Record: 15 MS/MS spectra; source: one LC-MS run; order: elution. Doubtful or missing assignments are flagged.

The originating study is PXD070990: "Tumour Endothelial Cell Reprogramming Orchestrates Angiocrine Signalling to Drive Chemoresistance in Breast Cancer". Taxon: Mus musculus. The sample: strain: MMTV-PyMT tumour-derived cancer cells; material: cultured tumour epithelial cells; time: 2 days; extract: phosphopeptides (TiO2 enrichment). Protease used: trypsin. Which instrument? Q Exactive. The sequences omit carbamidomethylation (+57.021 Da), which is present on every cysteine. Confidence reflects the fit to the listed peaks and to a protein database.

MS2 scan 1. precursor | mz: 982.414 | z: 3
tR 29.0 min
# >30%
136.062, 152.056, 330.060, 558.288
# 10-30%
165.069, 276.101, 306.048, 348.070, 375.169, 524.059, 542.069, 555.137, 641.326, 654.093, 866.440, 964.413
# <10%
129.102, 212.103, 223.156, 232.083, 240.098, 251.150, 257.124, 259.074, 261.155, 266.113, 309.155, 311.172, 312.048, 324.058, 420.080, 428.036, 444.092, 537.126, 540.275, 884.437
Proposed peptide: M(+15.99)QVDQEEPHTEEQQQQPQT(+79.97)PAENK
P(correct): 90%
Alternatives: nothing close
PTMs: oxidation on M1 and phosphorylation on T19
Monoisotopic mass: 2944.2182 Da
Share of listed intensity explained: 28%
Order not fixed by the main ion series: M1-Q2, D4-Q16, P17-T19, P20-E22, N23-K24
Peaks accounted for: y1-H2O at 129.102 | b2-CH4SO at 212.103 | b2-NH3 at 259.074 | y2 at 261.155 | b2 at 276.101 | b3-CH4SO at 311.172 | b3 at 375.169 | y5-H2O at 540.275 | y5 at 558.288 | y6-H3PO4 at 641.326 | y8-H3PO4 at 866.440 | y8 at 964.413

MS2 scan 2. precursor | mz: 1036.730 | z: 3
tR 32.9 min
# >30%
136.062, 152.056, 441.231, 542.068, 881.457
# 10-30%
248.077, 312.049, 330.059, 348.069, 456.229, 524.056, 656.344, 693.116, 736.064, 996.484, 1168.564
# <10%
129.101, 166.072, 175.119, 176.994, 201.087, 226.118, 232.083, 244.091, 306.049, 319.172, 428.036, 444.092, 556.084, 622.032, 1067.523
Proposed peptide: EM(+15.99)QDKAES(+79.97)ES(+79.97)DGQAEETADPQSLHSGR
P(correct): 85%
Alternatives: nothing close
PTMs: oxidation on M2, phosphorylation on S8 and phosphorylation on S10
Monoisotopic mass: 3107.1700 Da
Share of listed intensity explained: 33%
Order not fixed by the main ion series: E1-E16, P20-Q21, S22-L23, S25-G26
Peaks accounted for: y1 at 175.119 | y3 at 319.172 | y8++ at 441.231 | y4 at 456.229 | y6 at 656.344 | y8 at 881.457 | y9 at 996.484 | y10 at 1067.523 | y11 at 1168.564

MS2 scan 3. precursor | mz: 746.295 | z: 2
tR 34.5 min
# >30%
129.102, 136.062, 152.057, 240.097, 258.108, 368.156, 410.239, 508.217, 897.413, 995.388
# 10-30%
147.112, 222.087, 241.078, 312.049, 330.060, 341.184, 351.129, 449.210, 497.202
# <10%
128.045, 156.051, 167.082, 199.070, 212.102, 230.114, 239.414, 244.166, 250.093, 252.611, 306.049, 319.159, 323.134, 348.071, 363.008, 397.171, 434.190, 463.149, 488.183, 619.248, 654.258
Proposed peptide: (-17.03)-QQQEPTCEPS(+79.97)PK
P(correct): 99%
Alternatives: nothing close
PTMs: cyclisation to pyroglutamate on the N-terminus and phosphorylation on S10
Monoisotopic mass: 1490.5749 Da
Share of listed intensity explained: 65%
Order not fixed by the main ion series: Q1-Q2, P5-E8, P9-S10
Peaks accounted for: y1-H2O at 129.102 | y1 at 147.112 | a2 at 212.102 | b2-H2O at 222.087 | int. QE-CO at 230.114 | b2 at 240.097 | y2 at 244.166 | int. QE at 258.108 | b3-NH3 at 351.129 | b3 at 368.156 | y4-H3PO4 at 410.239 | y8-H3PO4++ at 449.210 | int. EPTC at 488.183 | b4 at 497.202 | y4 at 508.217 | y5-H2O at 619.248 | y8-H3PO4 at 897.413 | y8 at 995.388

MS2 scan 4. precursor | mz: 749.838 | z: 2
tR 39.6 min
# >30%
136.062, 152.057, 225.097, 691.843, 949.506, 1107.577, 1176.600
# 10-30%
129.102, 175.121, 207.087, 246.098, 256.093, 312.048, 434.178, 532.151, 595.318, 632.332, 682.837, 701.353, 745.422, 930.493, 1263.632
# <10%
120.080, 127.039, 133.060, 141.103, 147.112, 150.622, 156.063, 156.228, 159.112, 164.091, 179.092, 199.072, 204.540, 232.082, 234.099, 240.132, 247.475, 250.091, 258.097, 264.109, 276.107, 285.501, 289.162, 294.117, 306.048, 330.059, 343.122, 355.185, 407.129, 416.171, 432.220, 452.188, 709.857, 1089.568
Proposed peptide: HSS(+79.97)GTPASVGSLYR
P(correct): 75%
Alternatives: HSSGT(+79.97)PASVGSLYR 15%
Peaks accounted for, taking the likeliest candidate: y1 at 175.121 | b2-H2O at 207.087 | b2 at 225.097 | b3-H3PO4 at 294.117 | b5-H3PO4 at 452.188 | b5-H2O at 532.151 | y5 at 595.318 | y9 at 949.506 | y11-H2O at 1089.568 | y11 at 1107.577 | y12-H3PO4 at 1176.600 | y13-H3PO4 at 1263.632

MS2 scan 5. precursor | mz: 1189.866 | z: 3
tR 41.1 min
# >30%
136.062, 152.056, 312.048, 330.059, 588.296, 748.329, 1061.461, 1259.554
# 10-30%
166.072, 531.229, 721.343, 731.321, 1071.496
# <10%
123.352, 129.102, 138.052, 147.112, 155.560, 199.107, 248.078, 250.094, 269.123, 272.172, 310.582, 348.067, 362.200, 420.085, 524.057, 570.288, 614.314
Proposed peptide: KVEEGAEGDGVASNTQVQASALS(+79.97)PTPSECPESQK
P(correct): 75%
Alternatives: KVEEGAEGDGVASNTQVQAS(+79.97)ALSPTPSECPESQK 5%
Peaks accounted for, taking the likeliest candidate: y1-H2O at 129.102 | y1 at 147.112 | int. PT at 199.107 | y3 at 362.200 | y9++ at 531.229 | y5-H2O at 570.288 | y5 at 588.296 | b6 at 614.314 | y13-H3PO4++ at 721.343 | y6 at 748.329 | y9 at 1061.461 | b11 at 1071.496 | y11 at 1259.554

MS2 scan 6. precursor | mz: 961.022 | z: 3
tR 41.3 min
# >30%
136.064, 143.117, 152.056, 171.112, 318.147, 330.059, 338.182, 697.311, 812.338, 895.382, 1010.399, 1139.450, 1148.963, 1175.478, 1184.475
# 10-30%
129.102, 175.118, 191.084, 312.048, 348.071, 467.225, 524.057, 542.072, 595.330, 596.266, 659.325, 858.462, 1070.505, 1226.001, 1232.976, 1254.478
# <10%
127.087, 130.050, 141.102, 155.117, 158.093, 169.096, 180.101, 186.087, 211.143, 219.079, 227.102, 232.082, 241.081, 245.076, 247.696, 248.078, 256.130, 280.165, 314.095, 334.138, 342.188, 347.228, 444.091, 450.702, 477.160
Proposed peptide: GLM(+15.99)AGGRPEGQYS(+79.97)EDEDT(+79.97)DTEEYR
P(correct): 75%
Alternatives: GLM(+15.99)AGGRPEGQY(+79.97)SEDEDT(+79.97)DTEEYR 20%
Peaks accounted for, taking the likeliest candidate: a2 at 143.117 | y1-NH3 at 158.093 | b2 at 171.112 | y1 at 175.118 | int. GQ at 186.087 | int. M(+15.99)A-CO at 191.084 | int. M(+15.99)A at 219.079 | int. PE at 227.102 | int. ED at 245.076 | b3 at 318.147 | y2 at 338.182 | int. AGGR at 342.188 | y3 at 467.225 | b7-CH4SO at 595.330 | y4 at 596.266 | b7 at 659.325 | y5 at 697.311 | y6 at 812.338 | y7-H3PO4 at 895.382 | y8-H3PO4 at 1010.399 | b11 at 1070.505 | y9-H3PO4 at 1139.450 | y10-H3PO4 at 1254.478

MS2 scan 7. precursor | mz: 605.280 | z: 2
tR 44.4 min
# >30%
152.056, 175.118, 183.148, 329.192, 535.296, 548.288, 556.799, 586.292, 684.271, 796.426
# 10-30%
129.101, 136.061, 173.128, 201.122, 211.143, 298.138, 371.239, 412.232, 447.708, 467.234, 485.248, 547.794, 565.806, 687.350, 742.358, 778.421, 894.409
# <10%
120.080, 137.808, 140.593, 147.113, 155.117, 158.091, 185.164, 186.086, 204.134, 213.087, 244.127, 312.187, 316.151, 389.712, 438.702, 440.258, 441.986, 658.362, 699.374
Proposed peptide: ISDPLTSS(+79.97)PGR
P(correct): 90%
Alternatives: ISDPLTS(+79.97)SPGR 10%
PTMs: phosphorylation on S8
Monoisotopic mass: 1208.5438 Da
Share of listed intensity explained: 50%
Order not fixed by the main ion series: I1-S2, P4-L5, T6-S8, P9-G10
Peaks accounted for, taking the likeliest candidate: y1-NH3 at 158.091 | a2 at 173.128 | y1 at 175.118 | int. PL-CO at 183.148 | b2 at 201.122 | int. PL at 211.143 | int. DP at 213.087 | b3-H2O at 298.138 | b3 at 316.151 | y3 at 329.192 | y8-H2O++ at 438.702 | y8++ at 447.708 | y5-H3PO4 at 485.248 | y6-H3PO4 at 586.292 | y6 at 684.271 | y7-H3PO4 at 699.374 | y8-H3PO4 at 796.426 | y8 at 894.409

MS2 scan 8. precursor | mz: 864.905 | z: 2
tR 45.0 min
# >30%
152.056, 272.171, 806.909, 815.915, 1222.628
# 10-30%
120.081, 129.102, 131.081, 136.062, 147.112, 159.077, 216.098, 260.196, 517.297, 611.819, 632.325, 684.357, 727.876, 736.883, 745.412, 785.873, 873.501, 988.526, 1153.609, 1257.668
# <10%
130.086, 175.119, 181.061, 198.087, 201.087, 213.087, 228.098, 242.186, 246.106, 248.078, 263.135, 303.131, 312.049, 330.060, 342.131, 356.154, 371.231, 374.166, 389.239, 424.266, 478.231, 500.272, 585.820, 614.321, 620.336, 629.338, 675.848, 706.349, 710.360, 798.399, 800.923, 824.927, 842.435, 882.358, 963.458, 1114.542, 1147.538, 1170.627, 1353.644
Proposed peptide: SASQSS(+79.97)LDKLDQELK
P(correct): 95%
Alternatives: SASQS(+79.97)SLDKLDQELK 5%
PTMs: phosphorylation on S6
Monoisotopic mass: 1727.7979 Da
Share of listed intensity explained: 39%
Order not fixed by the main ion series: S1-A2, S5-L7
Peaks accounted for, taking the likeliest candidate: y1-H2O at 129.102 | y1-NH3 at 130.086 | a2 at 131.081 | y1 at 147.112 | b2 at 159.077 | b3-H2O at 228.098 | y2-H2O at 242.186 | b3 at 246.106 | y2 at 260.196 | int. SQS at 303.131 | b4-H2O at 356.154 | y3-H2O at 371.231 | b4 at 374.166 | y3 at 389.239 | y4-NH3 at 500.272 | y4 at 517.297 | y10-H3PO4++ at 585.820 | y11-H3PO4++ at 629.338 | y5 at 632.325 | y13-H3PO4++ at 736.883 | y6 at 745.412 | y13++ at 785.873 | parent-H3PO4++ at 815.915 | y7 at 873.501 | y8 at 988.526 | b11-H3PO4 at 1114.542 | y10-H3PO4 at 1170.627 | y11-H3PO4 at 1257.668

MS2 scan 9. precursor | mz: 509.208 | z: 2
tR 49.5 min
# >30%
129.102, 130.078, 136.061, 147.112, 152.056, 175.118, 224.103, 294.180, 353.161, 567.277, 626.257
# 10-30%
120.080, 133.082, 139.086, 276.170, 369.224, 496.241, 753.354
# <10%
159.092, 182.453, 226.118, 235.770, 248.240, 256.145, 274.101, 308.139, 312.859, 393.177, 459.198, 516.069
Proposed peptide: S(+79.97)PWASDFK
P(correct): 99%
Alternatives: nothing close
PTMs: phosphorylation on S1
Monoisotopic mass: 1016.4005 Da
Share of listed intensity explained: 49%
Order not fixed by the main ion series: S1-P2, S5-D6
Peaks accounted for: immonium F at 120.080 | y1-H2O at 129.102 | y1 at 147.112 | immonium W at 159.092 | int. ASD at 274.101 | y2-H2O at 276.170 | y2 at 294.180 | b3-H3PO4 at 353.161 | y4 at 496.241 | y5 at 567.277 | b6-H3PO4 at 626.257 | y6 at 753.354

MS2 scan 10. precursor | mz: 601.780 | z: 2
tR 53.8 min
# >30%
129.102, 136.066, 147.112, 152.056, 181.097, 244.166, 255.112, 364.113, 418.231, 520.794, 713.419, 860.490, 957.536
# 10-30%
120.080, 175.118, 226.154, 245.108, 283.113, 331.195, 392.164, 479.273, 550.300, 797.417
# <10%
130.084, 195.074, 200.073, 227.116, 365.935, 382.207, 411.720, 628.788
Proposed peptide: M(+15.99)PFLS(+79.97)ISSPK
P(correct): 98%
Alternatives: nothing close
PTMs: oxidation on M1 and phosphorylation on S5
Monoisotopic mass: 1201.5454 Da
Share of listed intensity explained: 55%
Order not fixed by the main ion series: M1-F3, L4-I6
Peaks accounted for: immonium F at 120.080 | y1-H2O at 129.102 | y1-NH3 at 130.084 | y1 at 147.112 | b2-CH4SO at 181.097 | y2-H2O at 226.154 | y2 at 244.166 | y3 at 331.195 | b3 at 392.164 | y4 at 418.231 | y9-H3PO4++ at 479.273 | y7-H3PO4 at 713.419 | y8-H3PO4 at 860.490 | y9-H3PO4 at 957.536

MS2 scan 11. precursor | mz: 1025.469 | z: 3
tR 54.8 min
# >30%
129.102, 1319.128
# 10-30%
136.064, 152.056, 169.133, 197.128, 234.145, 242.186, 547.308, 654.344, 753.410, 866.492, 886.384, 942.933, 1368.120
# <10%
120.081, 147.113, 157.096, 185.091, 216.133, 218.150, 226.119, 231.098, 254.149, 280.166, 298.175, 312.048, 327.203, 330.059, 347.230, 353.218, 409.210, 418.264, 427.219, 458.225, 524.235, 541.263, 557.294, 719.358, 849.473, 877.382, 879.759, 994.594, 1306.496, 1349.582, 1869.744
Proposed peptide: IKPVTENLVLPSHTGFCQS(+79.97)S(+79.97)GDEALSK
P(correct): 25%
Alternatives: IKPVTENLVLPS(+79.97)HTGFCQSS(+79.97)GDEALSK 20%; IKPVTENLVLPS(+79.97)HTGFCQS(+79.97)SGDEALSK 15%; IKPVTENLVLPSHT(+79.97)GFCQSS(+79.97)GDEALSK 15%
Peaks accounted for, taking the likeliest candidate: immonium F at 120.081 | y1-H2O at 129.102 | y1 at 147.113 | y2-H2O at 216.133 | y2 at 234.145 | b2 at 242.186 | int. PVT-H2O at 280.166 | int. PVT at 298.175 | int. NLV at 327.203 | y3 at 347.230 | y4 at 418.264 | int. PVTE at 427.219 | int. TENL at 458.225 | int. PVTEN at 541.263 | y5 at 547.308 | int. PVTENL at 654.344 | y7 at 719.358 | b9 at 994.594 | y25-H3PO4++ at 1368.120 | y17-H3PO4 at 1869.744

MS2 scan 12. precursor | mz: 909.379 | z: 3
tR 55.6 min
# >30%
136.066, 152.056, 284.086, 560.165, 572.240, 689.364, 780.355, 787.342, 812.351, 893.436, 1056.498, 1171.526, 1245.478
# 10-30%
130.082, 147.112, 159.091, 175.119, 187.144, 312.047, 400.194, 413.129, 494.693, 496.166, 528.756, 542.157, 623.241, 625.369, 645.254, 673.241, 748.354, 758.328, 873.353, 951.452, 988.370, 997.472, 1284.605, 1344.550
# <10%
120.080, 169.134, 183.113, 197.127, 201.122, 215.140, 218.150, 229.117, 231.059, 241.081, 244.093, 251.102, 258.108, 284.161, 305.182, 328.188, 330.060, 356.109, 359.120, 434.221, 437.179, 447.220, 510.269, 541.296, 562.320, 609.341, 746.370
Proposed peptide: GRADGDWDDQEVLDYFS(+79.97)DKESAK
P(correct): 99%
Alternatives: nothing close
PTMs: phosphorylation on S17
Monoisotopic mass: 2725.1181 Da
Share of listed intensity explained: 43%
Order not fixed by the main ion series: G1-D4, G5-D6, Q10-E11, L13-D18
Peaks accounted for: immonium F at 120.080 | y1 at 147.112 | immonium W at 159.091 | y2-NH3 at 201.122 | y2 at 218.150 | int. EV at 229.117 | int. DD at 231.059 | int. DQ at 244.093 | int. QE at 258.108 | y3 at 305.182 | int. VLD at 328.188 | int. DDQ at 359.120 | b4 at 400.194 | y4 at 434.221 | b8++ at 437.179 | y8-H3PO4++ at 447.220 | b9++ at 494.693 | y9-H3PO4++ at 528.756 | y5 at 562.320 | b6 at 572.240 | b11++ at 623.241 | y7-H3PO4 at 746.370 | b7 at 758.328 | b8 at 873.353 | y8-H3PO4 at 893.436 | b9 at 988.370 | y9-H3PO4 at 1056.498 | y10-H3PO4 at 1171.526 | b11 at 1245.478 | y11-H3PO4 at 1284.605 | b12 at 1344.550

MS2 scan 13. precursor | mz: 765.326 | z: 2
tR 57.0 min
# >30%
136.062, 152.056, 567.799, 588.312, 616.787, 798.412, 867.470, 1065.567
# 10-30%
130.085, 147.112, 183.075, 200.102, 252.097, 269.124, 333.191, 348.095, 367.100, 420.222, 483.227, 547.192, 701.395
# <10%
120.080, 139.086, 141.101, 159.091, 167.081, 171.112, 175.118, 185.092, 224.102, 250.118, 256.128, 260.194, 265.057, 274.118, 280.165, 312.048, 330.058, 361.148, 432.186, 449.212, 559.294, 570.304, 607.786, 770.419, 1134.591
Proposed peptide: AQS(+79.97)PTPS(+79.97)LPASWK
P(correct): 98%
Alternatives: nothing close
PTMs: phosphorylation on S3 and phosphorylation on S7
Monoisotopic mass: 1528.6364 Da
Share of listed intensity explained: 59%
Order not fixed by the main ion series: A1-Q2, P4-T5, P6-S7, P9-A10
Peaks accounted for: y1-NH3 at 130.085 | y1 at 147.112 | immonium W at 159.091 | b2-NH3 at 183.075 | b2 at 200.102 | int. PAS at 256.128 | int. S(+79.97)P at 265.057 | b3-H3PO4 at 269.124 | int. SW at 274.118 | y2 at 333.191 | b3 at 367.100 | y3 at 420.222 | y8++ at 483.227 | b5-H2O at 547.192 | y5-H2O at 570.304 | y5 at 588.312 | y11-H3PO4++ at 616.787 | y6 at 701.395 | y7-H3PO4 at 770.419 | y8-H3PO4 at 867.470 | y10-H3PO4 at 1065.567

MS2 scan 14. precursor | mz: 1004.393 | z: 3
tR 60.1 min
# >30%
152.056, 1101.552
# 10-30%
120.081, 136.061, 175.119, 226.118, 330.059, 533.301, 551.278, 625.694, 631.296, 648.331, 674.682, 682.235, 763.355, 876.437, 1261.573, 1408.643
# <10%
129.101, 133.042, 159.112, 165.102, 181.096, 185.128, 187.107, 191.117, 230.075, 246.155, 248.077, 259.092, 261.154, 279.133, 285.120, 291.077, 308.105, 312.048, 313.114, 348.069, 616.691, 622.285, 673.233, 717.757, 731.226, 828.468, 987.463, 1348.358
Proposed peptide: ATDS(+79.97)HSDS(+79.97)EEELAAFCPQLDDSTVAR
P(correct): 20%
Alternatives: ATDS(+79.97)HS(+79.97)DSEEELAAFCPQLDDSTVAR 20%; ATDSHS(+79.97)DS(+79.97)EEELAAFCPQLDDSTVAR 20%; AT(+79.97)DSHS(+79.97)DSEEELAAFCPQLDDSTVAR 10%
Peaks accounted for, taking the likeliest candidate: immonium F at 120.081 | immonium C(cam) at 133.042 | y1 at 175.119 | int. LA at 185.128 | int. PQ at 226.118 | y2 at 246.155 | int. EE at 259.092 | int. FC at 308.105 | y5 at 533.301 | y10++ at 551.278 | y11-H2O++ at 622.285 | b11-H3PO4++ at 625.694 | y11++ at 631.296 | y6 at 648.331 | b11++ at 674.682 | b12-H3PO4++ at 682.235 | b13-H3PO4++ at 717.757 | b12++ at 731.226 | y7 at 763.355 | y8 at 876.437 | y9-NH3 at 987.463 | y10 at 1101.552 | y11 at 1261.573 | b11 at 1348.358 | y12 at 1408.643

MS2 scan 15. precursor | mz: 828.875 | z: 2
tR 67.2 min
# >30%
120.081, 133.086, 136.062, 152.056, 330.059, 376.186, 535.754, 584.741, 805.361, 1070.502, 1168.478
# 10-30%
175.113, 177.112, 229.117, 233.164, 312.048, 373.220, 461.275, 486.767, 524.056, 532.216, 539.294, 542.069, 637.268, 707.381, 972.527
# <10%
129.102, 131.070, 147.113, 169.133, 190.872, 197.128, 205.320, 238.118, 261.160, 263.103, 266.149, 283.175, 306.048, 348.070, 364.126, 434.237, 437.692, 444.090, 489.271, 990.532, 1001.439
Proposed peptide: IDFIPVS(+79.97)PAPS(+79.97)PTR
P(correct): 98%
Alternatives: nothing close
PTMs: phosphorylation on S7 and phosphorylation on S11
Monoisotopic mass: 1655.7361 Da
Share of listed intensity explained: 62%
Order not fixed by the main ion series: I1-D2, P5-S7, P8-A9, P10-S11, P12-R14
Peaks accounted for: immonium F at 120.081 | int. PV-CO at 169.133 | int. PV at 197.128 | b2 at 229.117 | int. FI-CO at 233.164 | int. FI at 261.160 | int. DF at 263.103 | int. PAP at 266.149 | int. PVS(+79.97) at 364.126 | y3 at 373.220 | b3 at 376.186 | y8-H3PO4++ at 437.692 | a4 at 461.275 | b4 at 489.271 | int. PVS(+79.97)PA at 532.216 | y10-H3PO4++ at 535.754 | y5-H3PO4 at 539.294 | y10++ at 584.741 | y5 at 637.268 | y7-H3PO4 at 707.381 | y7 at 805.361 | y10-H3PO4 at 1070.502 | y10 at 1168.478